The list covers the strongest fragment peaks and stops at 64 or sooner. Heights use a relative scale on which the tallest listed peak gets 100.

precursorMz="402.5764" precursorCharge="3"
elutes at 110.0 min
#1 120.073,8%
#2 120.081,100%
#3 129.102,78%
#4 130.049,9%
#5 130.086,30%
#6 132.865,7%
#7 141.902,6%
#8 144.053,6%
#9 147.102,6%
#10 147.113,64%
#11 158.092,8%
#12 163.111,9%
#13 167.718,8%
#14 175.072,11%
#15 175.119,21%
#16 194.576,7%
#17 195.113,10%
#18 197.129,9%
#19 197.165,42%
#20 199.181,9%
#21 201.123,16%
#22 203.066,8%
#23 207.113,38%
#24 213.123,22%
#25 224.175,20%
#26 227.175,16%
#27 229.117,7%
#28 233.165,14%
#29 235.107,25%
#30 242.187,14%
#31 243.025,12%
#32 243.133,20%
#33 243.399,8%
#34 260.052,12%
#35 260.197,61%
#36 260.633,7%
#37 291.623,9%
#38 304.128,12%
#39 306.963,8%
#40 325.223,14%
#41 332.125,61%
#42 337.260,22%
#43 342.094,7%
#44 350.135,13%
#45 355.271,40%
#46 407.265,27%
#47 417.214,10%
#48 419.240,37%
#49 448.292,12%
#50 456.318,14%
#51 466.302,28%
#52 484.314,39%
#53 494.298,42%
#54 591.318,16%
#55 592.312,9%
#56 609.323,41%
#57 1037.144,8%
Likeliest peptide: KLLELDSFLK
ID confidence: very high, 99%
Formula: C57H96N12O16
Calculated mass: 1204.7067 Da
Precursor error: +0.5 ppm
Share of listed intensity explained: 71%
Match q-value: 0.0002
From protein: Proteasome activator complex subunit 3 (PSME3, P61289)
Location: 37-46
Precursor neutral mass: 1204.707 Da
Explained peaks:
y1	147.11
y2	260.20
y3	407.27
y4	494.30
y5	609.32
b2	242.19
b3	355.27
b4	484.31
y1-H2O	129.10
y1-NH3	130.09
y5-H2O	591.32
b2-H2O	224.18
b3-H2O	337.26
b4-H2O	466.30
a4	456.32
int DS-CO	175.07
int LL-CO	199.18
int LD-CO	201.12
int DS	203.07
int SF-CO	207.11
int LL	227.18
int LD	229.12
int SF	235.11
int LE	243.13
int DSF-H2O	332.13
int DSF	350.14
Imm-F	120.08

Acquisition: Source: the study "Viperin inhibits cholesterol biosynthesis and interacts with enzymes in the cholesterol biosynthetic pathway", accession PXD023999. The origin of the sample is Homo sapiens. Sample conditions: strain: HEK293T; material: cells; genotype: 3x-FLAG-viperin overexpression; treatment: anti-FLAG pull-down; extract: anti-FLAG immunoprecipitation. The protease used was trypsin. Mass spectrometer Orbitrap Fusion, fragmentation HCD.